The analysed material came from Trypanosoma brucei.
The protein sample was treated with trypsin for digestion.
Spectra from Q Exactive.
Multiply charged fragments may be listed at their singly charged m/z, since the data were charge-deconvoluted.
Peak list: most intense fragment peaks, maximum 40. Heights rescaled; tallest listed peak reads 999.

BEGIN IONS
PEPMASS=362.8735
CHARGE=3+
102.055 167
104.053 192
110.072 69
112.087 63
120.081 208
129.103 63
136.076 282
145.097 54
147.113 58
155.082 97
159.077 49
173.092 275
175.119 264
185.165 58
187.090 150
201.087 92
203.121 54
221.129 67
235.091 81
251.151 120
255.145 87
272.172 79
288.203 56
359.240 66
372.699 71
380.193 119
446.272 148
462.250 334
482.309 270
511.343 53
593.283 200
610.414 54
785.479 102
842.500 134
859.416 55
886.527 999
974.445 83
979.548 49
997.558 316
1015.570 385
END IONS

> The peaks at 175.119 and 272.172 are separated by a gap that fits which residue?
The distance between the peaks is 97.053, which fits the residue mass of proline (P), 97.053.

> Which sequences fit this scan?
AETFRPIPR
Confidence: secure
Alternatives: none

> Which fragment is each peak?
y1: 175.119
y2: 272.172
y4: 482.309
y6: 785.479
y7: 886.527
y8: 1015.570
b2: 201.087
y2-NH3: 255.145
y8-H2O: 997.558
a2: 173.092
E immonium: 102.055
R-NH3 immonium: 112.087
F immonium: 120.081

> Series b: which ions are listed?
b2.